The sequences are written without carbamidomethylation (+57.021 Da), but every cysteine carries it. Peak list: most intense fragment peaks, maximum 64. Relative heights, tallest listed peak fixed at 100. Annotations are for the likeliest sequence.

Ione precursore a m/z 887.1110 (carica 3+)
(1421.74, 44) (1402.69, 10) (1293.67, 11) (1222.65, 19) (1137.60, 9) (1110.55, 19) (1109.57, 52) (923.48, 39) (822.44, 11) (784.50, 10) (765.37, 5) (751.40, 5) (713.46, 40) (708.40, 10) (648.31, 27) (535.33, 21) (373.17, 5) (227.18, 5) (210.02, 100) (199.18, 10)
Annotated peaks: y4 535.33; y6 +SE 751.40; y7 +A 822.44; y8 +T 923.48; y9 +W 1109.57; y10 +L 1222.65; y11 +A 1293.67; y13 +GA 1421.74
Possible identities: {"PSSSTATGTATYLGAALWTASEPYKK": "90%"}
Modifications: none | Molecular formula: C119H183N29O40 | Theoretical neutral mass: 2658.3177 Da | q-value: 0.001 | Species: Pseudomonas putida

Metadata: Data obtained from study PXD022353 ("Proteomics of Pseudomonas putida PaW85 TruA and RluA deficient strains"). Sample: Pseudomonas putida KT2440. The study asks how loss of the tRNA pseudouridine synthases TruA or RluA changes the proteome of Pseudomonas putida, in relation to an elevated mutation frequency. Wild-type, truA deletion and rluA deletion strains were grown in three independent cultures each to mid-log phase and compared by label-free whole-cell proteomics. Experimental condition: strain: PaW85 (KT2440 isogenic); material: whole cells; genotype: rluA deletion; medium: M9 glucose + casamino acids; time: mid-log phase. The proteins had been digested by trypsin. Instrument of acquisition: LTQ Orbitrap XL.